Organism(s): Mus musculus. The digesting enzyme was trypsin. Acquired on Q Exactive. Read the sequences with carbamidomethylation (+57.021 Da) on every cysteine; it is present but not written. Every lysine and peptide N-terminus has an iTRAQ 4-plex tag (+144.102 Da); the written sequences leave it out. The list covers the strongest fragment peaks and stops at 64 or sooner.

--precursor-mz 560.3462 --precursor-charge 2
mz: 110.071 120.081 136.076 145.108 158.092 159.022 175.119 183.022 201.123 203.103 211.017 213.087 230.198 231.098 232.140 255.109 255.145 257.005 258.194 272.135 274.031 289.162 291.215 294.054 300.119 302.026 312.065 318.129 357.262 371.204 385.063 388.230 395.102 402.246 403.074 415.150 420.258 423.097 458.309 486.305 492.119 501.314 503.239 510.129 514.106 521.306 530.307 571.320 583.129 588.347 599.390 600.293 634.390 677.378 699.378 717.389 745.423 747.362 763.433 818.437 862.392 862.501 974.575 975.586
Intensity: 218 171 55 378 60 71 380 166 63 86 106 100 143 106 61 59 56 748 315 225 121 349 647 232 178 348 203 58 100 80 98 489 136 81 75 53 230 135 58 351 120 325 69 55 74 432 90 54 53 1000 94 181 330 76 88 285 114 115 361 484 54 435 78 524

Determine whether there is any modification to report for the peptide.
No modifications to list.

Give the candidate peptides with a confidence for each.
LVELTEK (99%)

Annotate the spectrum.
y1 291.215
y6 862.501
y3 521.306
intact tag 145.108
y5 763.433
b3 486.305
y4 634.390
b1 258.194
y2 420.258
a1 230.198
y5-H2O 745.423
b2 357.262
b4 599.390
y2-H2O 402.246
a3 458.309

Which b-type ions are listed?
b1, b2, b3 and b4.

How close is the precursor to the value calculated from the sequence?
Referenced to the computed m/z of 560.3468, the error is -1.1 ppm.

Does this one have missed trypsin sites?
No, none.